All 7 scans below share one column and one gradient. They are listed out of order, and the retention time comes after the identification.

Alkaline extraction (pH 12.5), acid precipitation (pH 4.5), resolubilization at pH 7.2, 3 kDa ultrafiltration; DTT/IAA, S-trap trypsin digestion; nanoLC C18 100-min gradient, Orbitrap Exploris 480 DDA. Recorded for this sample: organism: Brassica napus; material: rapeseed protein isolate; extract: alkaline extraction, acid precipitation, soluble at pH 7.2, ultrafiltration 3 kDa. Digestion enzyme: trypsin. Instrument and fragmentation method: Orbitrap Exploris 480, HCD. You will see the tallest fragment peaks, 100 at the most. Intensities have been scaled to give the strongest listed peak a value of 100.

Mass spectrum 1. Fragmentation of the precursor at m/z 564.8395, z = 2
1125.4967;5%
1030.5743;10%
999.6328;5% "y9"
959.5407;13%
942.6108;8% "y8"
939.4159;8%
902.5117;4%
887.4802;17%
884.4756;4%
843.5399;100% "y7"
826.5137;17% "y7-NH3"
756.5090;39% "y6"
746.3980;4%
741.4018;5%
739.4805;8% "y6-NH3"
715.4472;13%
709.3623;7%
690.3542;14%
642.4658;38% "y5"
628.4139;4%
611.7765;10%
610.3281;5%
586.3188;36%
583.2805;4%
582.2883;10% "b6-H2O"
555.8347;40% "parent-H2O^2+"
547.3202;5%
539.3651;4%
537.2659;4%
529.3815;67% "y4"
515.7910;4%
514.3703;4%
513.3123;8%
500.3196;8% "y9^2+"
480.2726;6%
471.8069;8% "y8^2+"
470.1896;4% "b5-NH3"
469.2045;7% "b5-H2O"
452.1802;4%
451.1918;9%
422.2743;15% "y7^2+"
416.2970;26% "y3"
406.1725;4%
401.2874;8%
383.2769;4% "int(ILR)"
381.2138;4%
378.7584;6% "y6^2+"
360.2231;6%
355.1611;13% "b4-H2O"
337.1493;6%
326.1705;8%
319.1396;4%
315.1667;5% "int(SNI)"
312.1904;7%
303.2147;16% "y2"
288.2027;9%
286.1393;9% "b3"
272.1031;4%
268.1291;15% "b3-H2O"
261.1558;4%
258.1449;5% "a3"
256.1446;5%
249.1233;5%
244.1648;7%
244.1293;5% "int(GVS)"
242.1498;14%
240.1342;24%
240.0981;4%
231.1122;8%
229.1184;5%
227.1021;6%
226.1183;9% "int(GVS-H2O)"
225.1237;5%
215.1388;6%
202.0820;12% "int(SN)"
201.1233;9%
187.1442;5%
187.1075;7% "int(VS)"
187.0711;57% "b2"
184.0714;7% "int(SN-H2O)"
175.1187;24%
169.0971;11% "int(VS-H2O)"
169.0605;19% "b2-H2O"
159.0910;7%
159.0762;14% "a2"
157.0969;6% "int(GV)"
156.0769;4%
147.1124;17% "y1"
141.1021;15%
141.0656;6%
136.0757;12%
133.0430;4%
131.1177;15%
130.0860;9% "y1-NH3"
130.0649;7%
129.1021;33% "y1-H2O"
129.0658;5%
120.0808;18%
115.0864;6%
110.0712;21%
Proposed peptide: EGVSNIILRK
Confidence: firm, 99%
Elution time: 37.9 minutes

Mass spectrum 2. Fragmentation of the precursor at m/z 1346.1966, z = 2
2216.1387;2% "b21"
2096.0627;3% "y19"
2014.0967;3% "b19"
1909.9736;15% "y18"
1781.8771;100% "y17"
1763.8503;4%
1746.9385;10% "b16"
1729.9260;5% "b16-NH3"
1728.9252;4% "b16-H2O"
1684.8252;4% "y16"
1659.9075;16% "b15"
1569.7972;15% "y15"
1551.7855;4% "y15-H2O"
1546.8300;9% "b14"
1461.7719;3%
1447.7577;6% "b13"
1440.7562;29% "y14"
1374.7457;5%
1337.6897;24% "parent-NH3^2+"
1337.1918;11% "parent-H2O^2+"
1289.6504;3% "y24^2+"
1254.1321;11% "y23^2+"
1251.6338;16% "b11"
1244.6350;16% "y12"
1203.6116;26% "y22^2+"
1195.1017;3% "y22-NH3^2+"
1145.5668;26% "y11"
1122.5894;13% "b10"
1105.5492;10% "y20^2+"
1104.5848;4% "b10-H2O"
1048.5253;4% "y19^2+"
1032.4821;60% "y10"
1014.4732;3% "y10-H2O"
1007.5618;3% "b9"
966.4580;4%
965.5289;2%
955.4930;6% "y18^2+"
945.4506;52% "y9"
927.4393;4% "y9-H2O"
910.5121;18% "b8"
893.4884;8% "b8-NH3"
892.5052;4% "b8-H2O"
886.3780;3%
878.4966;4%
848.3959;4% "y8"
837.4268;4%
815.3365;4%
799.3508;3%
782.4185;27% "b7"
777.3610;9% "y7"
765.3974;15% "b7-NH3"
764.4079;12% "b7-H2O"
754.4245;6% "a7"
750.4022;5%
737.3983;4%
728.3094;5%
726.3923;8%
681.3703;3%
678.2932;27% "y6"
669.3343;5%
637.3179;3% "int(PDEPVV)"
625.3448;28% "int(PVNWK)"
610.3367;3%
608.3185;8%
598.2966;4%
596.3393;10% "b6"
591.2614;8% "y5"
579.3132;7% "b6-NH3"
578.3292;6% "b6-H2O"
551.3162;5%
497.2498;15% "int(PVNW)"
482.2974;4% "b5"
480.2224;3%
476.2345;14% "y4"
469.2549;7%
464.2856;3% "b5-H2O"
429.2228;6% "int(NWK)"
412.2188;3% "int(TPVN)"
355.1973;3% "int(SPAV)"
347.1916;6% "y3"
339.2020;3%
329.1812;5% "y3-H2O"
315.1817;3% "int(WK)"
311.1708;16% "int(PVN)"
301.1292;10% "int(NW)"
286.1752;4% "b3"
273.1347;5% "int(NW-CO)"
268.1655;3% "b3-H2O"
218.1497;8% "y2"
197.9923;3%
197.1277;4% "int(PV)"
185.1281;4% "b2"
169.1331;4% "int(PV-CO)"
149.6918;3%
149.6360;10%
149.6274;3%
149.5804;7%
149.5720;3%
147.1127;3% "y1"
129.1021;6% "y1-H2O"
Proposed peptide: IATPVNWKPDEPVVISPAVSDEEAK
Confidence: firm, 99%
Elution time: 52.5 minutes

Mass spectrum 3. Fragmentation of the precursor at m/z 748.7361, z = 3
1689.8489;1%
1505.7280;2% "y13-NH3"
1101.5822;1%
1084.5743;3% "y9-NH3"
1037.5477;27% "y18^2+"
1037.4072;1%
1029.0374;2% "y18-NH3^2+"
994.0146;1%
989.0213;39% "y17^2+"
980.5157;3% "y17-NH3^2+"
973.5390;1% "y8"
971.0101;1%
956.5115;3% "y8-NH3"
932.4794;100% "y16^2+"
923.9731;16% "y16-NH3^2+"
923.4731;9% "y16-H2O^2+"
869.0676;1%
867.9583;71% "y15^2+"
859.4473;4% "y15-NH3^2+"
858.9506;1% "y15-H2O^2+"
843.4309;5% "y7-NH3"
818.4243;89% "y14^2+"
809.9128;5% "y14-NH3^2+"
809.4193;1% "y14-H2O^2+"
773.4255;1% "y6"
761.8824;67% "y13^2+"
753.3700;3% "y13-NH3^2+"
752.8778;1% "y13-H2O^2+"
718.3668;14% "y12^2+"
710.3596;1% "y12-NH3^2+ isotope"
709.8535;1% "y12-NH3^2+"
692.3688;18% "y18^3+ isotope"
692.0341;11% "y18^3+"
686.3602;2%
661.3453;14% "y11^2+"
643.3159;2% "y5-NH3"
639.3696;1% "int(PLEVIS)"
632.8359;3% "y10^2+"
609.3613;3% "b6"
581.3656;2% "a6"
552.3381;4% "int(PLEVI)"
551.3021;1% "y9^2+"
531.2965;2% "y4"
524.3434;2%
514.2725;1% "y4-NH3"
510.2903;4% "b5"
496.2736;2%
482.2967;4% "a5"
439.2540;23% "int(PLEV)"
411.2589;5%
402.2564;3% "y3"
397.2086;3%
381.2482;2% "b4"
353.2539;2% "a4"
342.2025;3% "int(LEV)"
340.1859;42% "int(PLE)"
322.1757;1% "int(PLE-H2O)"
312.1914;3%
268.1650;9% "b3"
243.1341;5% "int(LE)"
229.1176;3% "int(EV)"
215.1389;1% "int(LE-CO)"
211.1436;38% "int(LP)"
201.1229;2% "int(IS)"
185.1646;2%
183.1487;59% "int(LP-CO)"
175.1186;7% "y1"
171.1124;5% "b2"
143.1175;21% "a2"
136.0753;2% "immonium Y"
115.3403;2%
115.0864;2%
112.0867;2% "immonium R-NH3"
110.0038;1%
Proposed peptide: GLPLEVISNGYQISLEEARR
Confidence: firm, 99%
Elution time: 56.6 minutes

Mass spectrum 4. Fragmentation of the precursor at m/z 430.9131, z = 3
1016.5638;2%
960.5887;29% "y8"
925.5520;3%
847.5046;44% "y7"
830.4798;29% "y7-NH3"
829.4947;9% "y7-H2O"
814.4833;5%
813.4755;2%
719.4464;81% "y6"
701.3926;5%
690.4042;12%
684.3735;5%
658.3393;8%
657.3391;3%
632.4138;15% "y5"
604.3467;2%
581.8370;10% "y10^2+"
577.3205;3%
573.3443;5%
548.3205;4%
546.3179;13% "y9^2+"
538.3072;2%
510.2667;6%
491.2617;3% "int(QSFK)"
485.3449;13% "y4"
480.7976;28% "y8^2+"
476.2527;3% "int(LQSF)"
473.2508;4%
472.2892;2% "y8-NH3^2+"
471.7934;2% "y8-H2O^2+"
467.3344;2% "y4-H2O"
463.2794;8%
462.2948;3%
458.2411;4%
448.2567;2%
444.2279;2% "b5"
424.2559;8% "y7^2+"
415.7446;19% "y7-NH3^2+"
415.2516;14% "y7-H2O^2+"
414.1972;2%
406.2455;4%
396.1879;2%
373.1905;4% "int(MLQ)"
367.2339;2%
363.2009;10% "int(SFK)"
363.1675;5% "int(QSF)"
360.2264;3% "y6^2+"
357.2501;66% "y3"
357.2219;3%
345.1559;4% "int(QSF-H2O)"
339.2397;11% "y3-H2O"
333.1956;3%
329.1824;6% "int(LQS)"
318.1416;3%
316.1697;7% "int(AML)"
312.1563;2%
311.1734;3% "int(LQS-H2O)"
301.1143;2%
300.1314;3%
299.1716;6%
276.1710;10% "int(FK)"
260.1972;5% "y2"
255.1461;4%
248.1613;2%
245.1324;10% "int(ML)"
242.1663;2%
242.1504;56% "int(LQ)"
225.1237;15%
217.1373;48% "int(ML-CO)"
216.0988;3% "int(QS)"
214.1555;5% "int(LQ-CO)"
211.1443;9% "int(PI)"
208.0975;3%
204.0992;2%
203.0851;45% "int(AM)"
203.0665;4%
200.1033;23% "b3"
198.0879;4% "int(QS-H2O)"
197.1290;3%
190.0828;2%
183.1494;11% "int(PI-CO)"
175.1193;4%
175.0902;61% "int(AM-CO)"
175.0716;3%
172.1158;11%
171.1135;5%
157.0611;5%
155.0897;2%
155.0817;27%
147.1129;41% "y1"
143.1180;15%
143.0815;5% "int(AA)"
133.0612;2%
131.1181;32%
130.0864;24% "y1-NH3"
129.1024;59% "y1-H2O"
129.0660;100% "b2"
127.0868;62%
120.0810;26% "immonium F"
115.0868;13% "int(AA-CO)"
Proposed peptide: GAAMLQSFKPIK
Confidence: firm, 99%
Elution time: 41.3 minutes

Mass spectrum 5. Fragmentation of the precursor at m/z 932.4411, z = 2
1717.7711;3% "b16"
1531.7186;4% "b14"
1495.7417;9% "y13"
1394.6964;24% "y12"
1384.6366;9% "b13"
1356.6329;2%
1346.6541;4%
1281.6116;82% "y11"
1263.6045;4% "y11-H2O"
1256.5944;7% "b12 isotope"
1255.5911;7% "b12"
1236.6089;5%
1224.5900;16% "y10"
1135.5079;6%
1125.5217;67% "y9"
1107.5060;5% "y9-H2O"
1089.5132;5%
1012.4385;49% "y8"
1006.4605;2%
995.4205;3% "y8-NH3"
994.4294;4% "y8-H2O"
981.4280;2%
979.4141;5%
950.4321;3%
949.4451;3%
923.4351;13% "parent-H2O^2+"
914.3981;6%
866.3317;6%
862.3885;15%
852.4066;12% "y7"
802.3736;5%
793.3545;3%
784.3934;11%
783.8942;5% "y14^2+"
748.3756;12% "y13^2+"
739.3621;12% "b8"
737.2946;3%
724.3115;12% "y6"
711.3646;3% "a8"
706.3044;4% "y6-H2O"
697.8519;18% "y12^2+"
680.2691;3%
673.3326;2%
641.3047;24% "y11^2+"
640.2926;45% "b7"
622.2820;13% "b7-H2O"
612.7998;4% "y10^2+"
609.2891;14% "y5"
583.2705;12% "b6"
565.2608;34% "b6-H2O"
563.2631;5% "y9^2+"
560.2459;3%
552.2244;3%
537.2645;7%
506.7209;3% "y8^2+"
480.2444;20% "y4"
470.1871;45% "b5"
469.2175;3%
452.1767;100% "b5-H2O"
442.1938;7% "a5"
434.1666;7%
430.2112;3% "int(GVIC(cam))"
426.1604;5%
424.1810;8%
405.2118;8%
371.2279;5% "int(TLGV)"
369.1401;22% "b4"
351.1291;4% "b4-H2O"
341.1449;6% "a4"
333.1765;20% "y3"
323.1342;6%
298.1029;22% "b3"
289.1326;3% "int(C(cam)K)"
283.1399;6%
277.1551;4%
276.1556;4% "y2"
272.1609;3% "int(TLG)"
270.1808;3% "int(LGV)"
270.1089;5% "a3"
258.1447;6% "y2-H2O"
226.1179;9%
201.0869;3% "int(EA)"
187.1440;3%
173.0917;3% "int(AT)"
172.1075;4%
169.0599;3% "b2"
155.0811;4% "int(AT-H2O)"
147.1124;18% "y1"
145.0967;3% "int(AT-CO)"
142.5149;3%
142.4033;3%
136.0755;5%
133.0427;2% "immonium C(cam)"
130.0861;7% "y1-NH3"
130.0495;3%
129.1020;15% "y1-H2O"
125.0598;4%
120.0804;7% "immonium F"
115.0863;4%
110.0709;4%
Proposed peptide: (pyro)-QGEATLGVIC(cam)KDEFGEK
Confidence: firm, 99%
Elution time: 51.8 minutes

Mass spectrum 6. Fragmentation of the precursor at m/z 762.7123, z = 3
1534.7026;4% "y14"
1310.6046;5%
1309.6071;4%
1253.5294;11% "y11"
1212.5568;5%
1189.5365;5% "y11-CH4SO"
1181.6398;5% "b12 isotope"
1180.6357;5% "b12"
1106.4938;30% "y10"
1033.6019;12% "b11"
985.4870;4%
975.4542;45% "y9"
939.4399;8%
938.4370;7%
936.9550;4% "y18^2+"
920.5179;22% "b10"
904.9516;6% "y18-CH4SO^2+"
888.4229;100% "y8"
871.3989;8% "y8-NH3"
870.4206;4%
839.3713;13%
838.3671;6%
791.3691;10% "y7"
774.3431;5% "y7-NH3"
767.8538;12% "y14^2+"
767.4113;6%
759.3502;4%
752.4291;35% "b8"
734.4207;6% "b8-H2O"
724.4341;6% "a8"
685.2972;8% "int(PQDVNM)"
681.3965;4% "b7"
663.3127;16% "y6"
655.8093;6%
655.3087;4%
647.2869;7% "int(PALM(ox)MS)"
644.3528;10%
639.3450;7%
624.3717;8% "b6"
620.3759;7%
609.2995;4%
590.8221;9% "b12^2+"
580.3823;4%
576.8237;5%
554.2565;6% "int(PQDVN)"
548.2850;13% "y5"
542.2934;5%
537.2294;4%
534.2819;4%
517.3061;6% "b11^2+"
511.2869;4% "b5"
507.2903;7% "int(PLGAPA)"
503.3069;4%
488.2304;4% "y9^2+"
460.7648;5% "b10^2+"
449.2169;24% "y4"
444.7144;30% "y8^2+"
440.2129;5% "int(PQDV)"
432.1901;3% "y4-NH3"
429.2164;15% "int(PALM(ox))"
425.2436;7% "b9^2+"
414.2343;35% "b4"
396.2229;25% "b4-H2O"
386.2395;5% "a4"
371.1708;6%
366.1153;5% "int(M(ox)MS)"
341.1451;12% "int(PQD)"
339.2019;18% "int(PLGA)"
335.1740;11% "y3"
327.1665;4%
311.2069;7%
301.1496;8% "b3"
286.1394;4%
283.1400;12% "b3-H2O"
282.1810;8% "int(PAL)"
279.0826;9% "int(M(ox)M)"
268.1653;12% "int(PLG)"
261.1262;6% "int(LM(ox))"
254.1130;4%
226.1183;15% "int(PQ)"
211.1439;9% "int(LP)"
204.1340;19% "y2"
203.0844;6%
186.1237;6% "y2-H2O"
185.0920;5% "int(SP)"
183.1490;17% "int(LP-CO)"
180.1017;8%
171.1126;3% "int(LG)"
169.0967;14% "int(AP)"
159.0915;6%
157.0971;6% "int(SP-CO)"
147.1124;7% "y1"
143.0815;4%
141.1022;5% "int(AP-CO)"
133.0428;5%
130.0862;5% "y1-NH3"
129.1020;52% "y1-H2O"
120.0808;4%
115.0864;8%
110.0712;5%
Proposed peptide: GDKLPLGAPALM(ox)MSPQDVNMGK
Confidence: firm, 99%
Elution time: 51.4 minutes

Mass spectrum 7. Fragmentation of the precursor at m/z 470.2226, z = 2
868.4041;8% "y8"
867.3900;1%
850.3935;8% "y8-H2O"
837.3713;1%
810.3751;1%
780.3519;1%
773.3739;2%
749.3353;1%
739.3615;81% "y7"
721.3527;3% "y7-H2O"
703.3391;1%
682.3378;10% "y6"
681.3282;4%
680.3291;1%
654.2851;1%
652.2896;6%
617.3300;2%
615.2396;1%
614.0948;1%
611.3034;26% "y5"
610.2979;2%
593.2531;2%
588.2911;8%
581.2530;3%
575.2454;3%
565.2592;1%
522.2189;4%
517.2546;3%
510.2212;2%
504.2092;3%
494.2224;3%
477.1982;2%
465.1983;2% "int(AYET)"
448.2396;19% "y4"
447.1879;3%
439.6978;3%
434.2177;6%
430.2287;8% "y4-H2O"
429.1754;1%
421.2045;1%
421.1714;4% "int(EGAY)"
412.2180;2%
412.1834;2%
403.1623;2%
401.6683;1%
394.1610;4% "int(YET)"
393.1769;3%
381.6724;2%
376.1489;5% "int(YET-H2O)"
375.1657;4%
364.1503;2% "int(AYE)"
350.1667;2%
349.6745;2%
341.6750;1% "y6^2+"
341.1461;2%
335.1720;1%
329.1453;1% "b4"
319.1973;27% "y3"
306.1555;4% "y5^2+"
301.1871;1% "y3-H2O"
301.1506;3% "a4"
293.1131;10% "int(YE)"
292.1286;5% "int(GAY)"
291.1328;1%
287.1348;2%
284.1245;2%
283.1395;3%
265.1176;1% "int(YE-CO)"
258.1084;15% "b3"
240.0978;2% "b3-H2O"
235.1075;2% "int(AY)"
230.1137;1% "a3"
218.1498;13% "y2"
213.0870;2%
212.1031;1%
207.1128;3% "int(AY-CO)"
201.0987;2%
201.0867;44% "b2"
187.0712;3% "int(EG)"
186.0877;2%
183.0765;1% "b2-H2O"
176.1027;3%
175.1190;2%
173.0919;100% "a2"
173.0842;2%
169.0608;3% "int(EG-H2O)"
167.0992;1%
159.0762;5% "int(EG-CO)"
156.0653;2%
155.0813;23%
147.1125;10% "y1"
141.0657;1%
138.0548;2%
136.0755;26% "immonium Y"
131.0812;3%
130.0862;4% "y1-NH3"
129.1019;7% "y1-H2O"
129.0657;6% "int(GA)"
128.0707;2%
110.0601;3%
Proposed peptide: AEGAYETAK
Confidence: firm, 99%
Elution time: 29.5 minutes